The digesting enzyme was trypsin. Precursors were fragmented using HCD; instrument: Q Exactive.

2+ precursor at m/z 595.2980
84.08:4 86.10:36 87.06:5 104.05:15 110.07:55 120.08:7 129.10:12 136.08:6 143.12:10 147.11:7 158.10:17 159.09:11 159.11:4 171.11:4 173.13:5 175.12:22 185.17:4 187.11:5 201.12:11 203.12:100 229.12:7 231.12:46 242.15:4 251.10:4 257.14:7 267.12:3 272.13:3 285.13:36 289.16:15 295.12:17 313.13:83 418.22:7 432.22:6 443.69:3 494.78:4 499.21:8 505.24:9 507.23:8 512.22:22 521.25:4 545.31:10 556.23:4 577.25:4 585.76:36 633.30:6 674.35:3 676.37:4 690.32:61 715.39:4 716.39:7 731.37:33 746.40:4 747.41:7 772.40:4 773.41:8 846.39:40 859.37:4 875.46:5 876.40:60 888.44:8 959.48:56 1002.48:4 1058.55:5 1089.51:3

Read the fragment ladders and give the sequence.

Precursor neutral mass is 1188.581 Da (m/z 595.2980, charge state 2+).

We read the y series from the C-terminus, starting from water plus a proton (19.018):
y1 175.12: +156.10 = R
y3 432.22: +257.10 = a gap (could be A + W, or C(+57.02) + P, or E + Q, in either order)
y4 545.31: +113.09 = L/I
y5 674.35: +129.04 = E
y6 731.37: +57.02 = G
y7 846.39: +115.02 = D
y8 959.48: +113.09 = L/I
y9 1058.55: +99.07 = V
MH+ minus the last y ion: 131.04 = M

These steps get as far as MVLDGEL[gap 257.10]R, leaving the gaps open. Read L as L or I.

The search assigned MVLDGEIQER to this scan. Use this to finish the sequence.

257.10 Da is QE, whose residues add up to 257.101.
The peptide's calculated mass is 1188.581 Da.

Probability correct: 99%
Explained peaks:
175.12 → y1
432.22 → y3
545.31 → y4
674.35 → y5
731.37 → y6
846.39 → y7
959.48 → y8
1058.55 → y9
231.12 → b2
203.12 → a2
86.10 → imm(L/I)
104.05 → imm(M)